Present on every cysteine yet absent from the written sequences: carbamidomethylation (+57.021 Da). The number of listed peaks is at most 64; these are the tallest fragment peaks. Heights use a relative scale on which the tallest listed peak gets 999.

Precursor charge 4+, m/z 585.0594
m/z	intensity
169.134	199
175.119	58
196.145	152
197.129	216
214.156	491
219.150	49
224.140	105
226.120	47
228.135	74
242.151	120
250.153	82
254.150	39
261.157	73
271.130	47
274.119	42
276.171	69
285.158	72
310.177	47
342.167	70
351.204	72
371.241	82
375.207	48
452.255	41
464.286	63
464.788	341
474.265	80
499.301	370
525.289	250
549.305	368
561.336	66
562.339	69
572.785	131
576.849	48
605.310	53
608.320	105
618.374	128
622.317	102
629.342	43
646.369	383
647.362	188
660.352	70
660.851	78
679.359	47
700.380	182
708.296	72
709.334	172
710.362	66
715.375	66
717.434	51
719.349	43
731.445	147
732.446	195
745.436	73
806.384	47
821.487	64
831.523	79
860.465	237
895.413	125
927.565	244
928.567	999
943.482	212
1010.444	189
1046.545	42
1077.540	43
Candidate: FKIETETNLKDVLSNMNVNK
Certainty: highly likely
Formula: C101H169N27O34S; Theoretical neutral mass: 2336.2046 Da; Mass error: +1.7 ppm; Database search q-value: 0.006; Observed mass: 2336.208 Da
Explained peaks:
169.134	199	?
175.119	58	?
196.145	152	?
197.129	216	?
214.156	491	?
219.150	49	?
224.140	105	?
226.120	47	?
228.135	74	?
242.151	120	?
250.153	82	?
254.150	39	?
261.157	73	y2
271.130	47	?
274.119	42	?
276.171	69	b2
285.158	72	?
310.177	47	b5^2
342.167	70	?
351.204	72	?
371.241	82	b3-H2O
375.207	48	?
452.255	41	?
464.286	63	?
464.788	341	?
474.265	80	y4
499.301	370	?
525.289	250	?
549.305	368	?
561.336	66	?
562.339	69	?
572.785	131	?
576.849	48	?
605.310	53	y5
608.320	105	?
618.374	128	?
622.317	102	?
629.342	43	?
646.369	383	?
647.362	188	?
660.352	70	b11^2
660.851	78	b11^2 isotope
679.359	47	y12-NH3^2
700.380	182	?
708.296	72	?
709.334	172	?
710.362	66	?
715.375	66	?
717.434	51	?
719.349	43	y6
731.445	147	?
732.446	195	?
745.436	73	?
806.384	47	y7
821.487	64	?
831.523	79	?
860.465	237	?
895.413	125	?
927.565	244	?
928.567	999	?
943.482	212	?
1010.444	189	?
1046.545	42	?
1077.540	43	?
Probably mixed in: RTIQFVDWCPTGFK, charge 3, m/z 585.63; its peaks: y3 351.204, y4 452.255, b4 499.301, y5 549.305, b5 646.369, y6 709.334, b6 745.436, b7 860.465, y7 895.413, y8 1010.444, b8 1046.545

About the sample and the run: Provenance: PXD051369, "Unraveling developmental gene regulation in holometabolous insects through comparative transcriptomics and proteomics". The sample was obtained from Bombyx mori. Sample details: material: whole animal; time: pupa, day 3 post-pupation; stage: pupa. Proteolysis was carried out with trypsin. The instrument in this experiment was Orbitrap Exploris 480; ions were fragmented by HCD.